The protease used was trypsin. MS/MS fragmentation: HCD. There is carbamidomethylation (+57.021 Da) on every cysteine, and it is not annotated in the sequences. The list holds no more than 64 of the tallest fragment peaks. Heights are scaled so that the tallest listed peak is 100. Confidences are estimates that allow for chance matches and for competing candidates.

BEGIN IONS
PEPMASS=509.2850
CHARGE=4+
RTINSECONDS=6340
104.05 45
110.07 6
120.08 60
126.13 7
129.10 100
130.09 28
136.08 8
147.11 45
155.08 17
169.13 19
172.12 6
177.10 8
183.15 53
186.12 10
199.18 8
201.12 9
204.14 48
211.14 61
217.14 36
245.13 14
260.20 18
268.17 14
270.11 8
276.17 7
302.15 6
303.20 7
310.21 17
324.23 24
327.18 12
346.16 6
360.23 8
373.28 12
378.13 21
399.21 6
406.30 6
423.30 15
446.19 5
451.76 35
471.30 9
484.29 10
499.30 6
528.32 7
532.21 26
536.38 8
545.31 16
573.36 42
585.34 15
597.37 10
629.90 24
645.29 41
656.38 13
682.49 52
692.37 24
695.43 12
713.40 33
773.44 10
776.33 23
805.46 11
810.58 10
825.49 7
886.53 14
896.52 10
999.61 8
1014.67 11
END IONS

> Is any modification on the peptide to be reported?
None to report.

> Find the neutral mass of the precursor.
2033.111 Da, where the mass equals 4 times (m/z − 1.00728).

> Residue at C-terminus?
K, lysine.

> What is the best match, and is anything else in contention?
FDDPGLMLMGFKPLVLLK
How sure: very strong

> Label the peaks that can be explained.
m/z 129.10: y1-H2O
m/z 120.08: immonium F
m/z 682.49: y6
m/z 104.05: immonium M
m/z 147.11: y1
m/z 573.36: y10++
m/z 645.29: b6
m/z 130.09: y1-NH3
m/z 532.21: b5
m/z 629.90: y11++
m/z 776.33: b7
m/z 378.13: b3
m/z 260.20: y2
m/z 310.21: internal PLV
m/z 423.30: internal PLVL
m/z 268.17: internal PGL
m/z 695.43: y12++
m/z 373.28: y3
m/z 1014.67: y9
m/z 810.58: y7
m/z 536.38: internal PLVLL
m/z 270.11: internal DPG
m/z 302.15: internal GLM
m/z 399.21: internal PGLM